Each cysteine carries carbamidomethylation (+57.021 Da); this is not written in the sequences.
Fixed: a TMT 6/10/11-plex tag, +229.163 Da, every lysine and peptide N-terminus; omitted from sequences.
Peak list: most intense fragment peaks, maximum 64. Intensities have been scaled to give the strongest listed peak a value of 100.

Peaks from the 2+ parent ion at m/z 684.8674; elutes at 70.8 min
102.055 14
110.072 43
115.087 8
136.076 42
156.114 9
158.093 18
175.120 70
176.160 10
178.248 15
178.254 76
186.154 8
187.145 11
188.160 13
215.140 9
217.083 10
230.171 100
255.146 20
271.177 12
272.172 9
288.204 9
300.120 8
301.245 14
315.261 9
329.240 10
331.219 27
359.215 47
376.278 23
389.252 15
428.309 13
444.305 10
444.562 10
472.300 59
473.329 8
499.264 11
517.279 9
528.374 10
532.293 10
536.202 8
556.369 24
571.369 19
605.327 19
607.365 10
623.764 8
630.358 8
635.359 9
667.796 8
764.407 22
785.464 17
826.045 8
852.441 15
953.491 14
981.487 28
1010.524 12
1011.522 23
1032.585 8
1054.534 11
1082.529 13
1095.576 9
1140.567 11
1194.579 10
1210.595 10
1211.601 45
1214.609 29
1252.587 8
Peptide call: ELYESETLR
ID confidence: 0.99
Could also be: none
Error: +4.9 ppm
Bond coverage: 7 of 8
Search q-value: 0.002
Species: Desulfitobacterium hafniense
Neutral mass: 1367.720 Da
Fragment matches: [(230.171, "tag ion"), (175.120, "y1"), (472.300, "b2"), (359.215, "b1"), (136.076, "Imm-Y"), (331.219, "a1"), (764.407, "b4"), (605.327, "y5"), (158.093, "y1-NH3"), (389.252, "y3"), (102.055, "Imm-E"), (1010.524, "y8"), (271.177, "y2-NH3"), (444.305, "a2"), (607.365, "a3"), (288.204, "y2"), (635.359, "b3")]

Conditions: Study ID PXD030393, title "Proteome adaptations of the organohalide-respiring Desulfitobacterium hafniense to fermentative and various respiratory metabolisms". Sample origin: Desulfitobacterium hafniense DCB-2. Enzyme used for proteolysis: trypsin. MS instrument: Orbitrap Fusion Lumos | fragmentation: HCD.